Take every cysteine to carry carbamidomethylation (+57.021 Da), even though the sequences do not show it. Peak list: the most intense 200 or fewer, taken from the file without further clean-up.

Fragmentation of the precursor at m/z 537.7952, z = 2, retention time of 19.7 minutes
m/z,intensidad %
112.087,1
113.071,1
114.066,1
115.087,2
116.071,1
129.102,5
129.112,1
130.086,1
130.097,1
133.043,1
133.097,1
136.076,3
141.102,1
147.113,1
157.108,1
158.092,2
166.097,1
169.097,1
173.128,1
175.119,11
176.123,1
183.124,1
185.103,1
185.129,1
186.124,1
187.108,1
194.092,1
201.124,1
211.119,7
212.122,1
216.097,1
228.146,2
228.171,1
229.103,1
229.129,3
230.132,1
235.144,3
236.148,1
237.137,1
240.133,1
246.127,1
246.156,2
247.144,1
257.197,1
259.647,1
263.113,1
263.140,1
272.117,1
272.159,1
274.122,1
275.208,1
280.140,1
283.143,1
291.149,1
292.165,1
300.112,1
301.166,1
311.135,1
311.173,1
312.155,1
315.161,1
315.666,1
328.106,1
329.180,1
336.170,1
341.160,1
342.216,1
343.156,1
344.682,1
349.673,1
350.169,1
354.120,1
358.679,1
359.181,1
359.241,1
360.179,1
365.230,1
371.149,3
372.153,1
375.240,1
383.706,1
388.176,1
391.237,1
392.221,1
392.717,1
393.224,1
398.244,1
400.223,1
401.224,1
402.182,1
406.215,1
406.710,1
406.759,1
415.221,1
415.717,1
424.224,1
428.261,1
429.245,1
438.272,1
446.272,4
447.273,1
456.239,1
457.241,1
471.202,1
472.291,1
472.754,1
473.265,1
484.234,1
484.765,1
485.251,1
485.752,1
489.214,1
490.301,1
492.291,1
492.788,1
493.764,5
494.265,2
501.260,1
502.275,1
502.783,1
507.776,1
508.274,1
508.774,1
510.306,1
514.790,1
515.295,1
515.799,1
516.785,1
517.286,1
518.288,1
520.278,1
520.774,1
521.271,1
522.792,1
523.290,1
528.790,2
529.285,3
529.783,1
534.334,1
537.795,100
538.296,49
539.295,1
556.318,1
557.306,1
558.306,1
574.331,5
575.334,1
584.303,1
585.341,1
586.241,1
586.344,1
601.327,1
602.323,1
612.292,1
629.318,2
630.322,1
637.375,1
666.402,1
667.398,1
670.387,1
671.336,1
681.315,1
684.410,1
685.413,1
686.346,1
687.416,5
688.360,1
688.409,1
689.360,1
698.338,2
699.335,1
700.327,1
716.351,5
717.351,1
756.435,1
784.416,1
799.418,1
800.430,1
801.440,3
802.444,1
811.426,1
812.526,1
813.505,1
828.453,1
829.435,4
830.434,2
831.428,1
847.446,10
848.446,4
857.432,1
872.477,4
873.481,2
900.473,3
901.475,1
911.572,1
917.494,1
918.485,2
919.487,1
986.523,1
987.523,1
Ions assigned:
m/z 175.119: y1 +R
m/z 246.156: y2 +A
m/z 359.241: y3 +L
m/z 446.272: y4 +S
m/z 574.331: y5 +Q
m/z 687.416: y6 +L
m/z 847.446: y7 +C
m/z 424.224: y7^2+
m/z 502.275: y8^2+ +R
m/z 228.146: b2 +AR
m/z 388.176: b3 +C
m/z 501.260: b4 +L
m/z 629.318: b5 +Q
m/z 315.161: b5^2+
m/z 716.351: b6 +S
m/z 358.679: b6^2+
m/z 829.435: b7 +L
m/z 415.221: b7^2+
m/z 900.473: b8 +A
m/z 157.108: y1-H2O
m/z 158.092: y1-NH3
m/z 229.129: y2-NH3
m/z 342.216: y3-NH3
m/z 428.261: y4-H2O
m/z 429.245: y4-NH3
m/z 556.318: y5-H2O
m/z 557.306: y5-NH3
m/z 670.387: y6-NH3
m/z 415.717: y7-NH3^2+
m/z 986.523: y8-NH3
m/z 493.764: y8-NH3^2+
m/z 211.119: b2-NH3
m/z 371.149: b3-NH3
m/z 484.234: b4-NH3
m/z 612.292: b5-NH3
m/z 698.338: b6-H2O
m/z 349.673: b6-H2O^2+
m/z 350.169: b6-NH3^2+
m/z 811.426: b7-H2O
m/z 406.215: b7-H2O^2+
m/z 406.710: b7-NH3^2+
m/z 360.179: a3
m/z 473.265: a4
m/z 601.327: a5
m/z 688.360: a6
m/z 801.440: a7
m/z 872.477: a8
m/z 528.790: precursor-H2O^2+
m/z 529.285: precursor-NH3^2+
m/z 537.795: precursor^2+
m/z 173.128: internal SL-CO
m/z 185.129: internal LA
m/z 201.124: internal SL
m/z 216.097: internal QS
m/z 246.127: internal CL-CO
m/z 272.159: internal SLA
m/z 274.122: internal CL
m/z 311.173: internal LQS-H2O
m/z 329.180: internal LQS
m/z 402.182: internal CLQ
m/z 489.214: internal CLQS
m/z 112.087: Imm-R-NH3
m/z 129.112: Imm-R
m/z 133.043: Imm-C(cam)
m/z 176.123: y1 iso1
m/z 212.122: b2-NH3 iso1
m/z 230.132: y2-NH3 iso1
m/z 315.666: b5^2+ iso1
m/z 359.181: b6^2+ iso1
m/z 372.153: b3-NH3 iso1
m/z 447.273: y4 iso1
m/z 494.265: y8-NH3^2+ iso1
m/z 529.783: precursor-NH3^2+ iso1
m/z 538.296: precursor^2+ iso1
m/z 558.306: y5-NH3 iso1
m/z 575.334: y5 iso1
m/z 630.322: b5 iso1
m/z 689.360: a6 iso1
m/z 699.335: b6-H2O iso1
m/z 717.351: b6 iso1
m/z 802.444: a7 iso1
m/z 830.434: b7 iso1
m/z 848.446: y7 iso1
m/z 873.481: a8 iso1
m/z 901.475: b8 iso1
m/z 987.523: y8-NH3 iso1
Putative peptide: ARCLQSLAR - near certain, 99%
Modifications: only the fixed ones | Molecular formula: C43H79N17O13S | Monoisotopic mass: 1073.5764 Da | Share of listed intensity explained: 83% | Cleavages seen: 8 of 8 | Observed mass: 1073.576 Da | Residues whose order the peaks leave open: none

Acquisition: The sample: run type: standard. Fragmented by HCD. Source: synthetic peptides.